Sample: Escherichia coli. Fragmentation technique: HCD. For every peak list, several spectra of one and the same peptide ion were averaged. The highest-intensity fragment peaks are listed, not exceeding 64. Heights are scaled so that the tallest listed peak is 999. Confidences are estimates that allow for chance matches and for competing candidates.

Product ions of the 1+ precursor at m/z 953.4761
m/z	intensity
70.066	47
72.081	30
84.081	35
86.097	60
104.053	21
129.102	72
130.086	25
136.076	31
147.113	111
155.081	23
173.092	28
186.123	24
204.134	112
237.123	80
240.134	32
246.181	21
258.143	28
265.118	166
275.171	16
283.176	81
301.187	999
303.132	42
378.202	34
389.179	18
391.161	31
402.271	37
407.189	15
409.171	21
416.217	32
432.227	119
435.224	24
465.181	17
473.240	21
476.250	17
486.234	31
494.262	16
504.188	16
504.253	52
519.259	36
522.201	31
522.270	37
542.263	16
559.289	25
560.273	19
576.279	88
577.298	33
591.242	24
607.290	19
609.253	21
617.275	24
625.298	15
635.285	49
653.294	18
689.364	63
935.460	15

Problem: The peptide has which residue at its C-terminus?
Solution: Lysine, written K.

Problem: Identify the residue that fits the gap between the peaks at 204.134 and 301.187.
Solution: Here the gap is 97.053, a match for proline (P) with its residue mass of 97.053.

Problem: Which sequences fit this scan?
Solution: TYIGSMPGK
Estimated confidence: 99%

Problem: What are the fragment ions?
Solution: y3+ (301.187), b2+ (265.118), y4+ (432.227), y2+ (204.134), y1+ (147.113), y6+ (576.279), y3-H2O+ (283.176), a2+ (237.123), y1-H2O+ (129.102), y7+ (689.364), imm. L/I (86.097), b6-H2O+ (635.285), imm. P (70.066), y5+ (519.259), imm. K-NH3 (84.081), b3+ (378.202), internal IGS-H2O (240.134), imm. Y (136.076), internal IGS (258.143), y2-H2O+ (186.123), b4+ (435.224), internal PG (155.081), imm. M (104.053), b6+ (653.294), internal IGSM (389.179), a6+ (625.298), parent-H2O+ (935.460)

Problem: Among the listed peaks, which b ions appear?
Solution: b2, b3, b4 and b6.

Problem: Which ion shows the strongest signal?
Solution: What appears at m/z 301.187 is y3+, namely the last 3 residues (PGK), charge 1+.

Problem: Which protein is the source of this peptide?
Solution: Lon protease (lon, P0A9M0), residues 397 to 405.

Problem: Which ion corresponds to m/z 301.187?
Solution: m/z 301.187 is due to y3+, that is, the last 3 residues (PGK), charge 1+.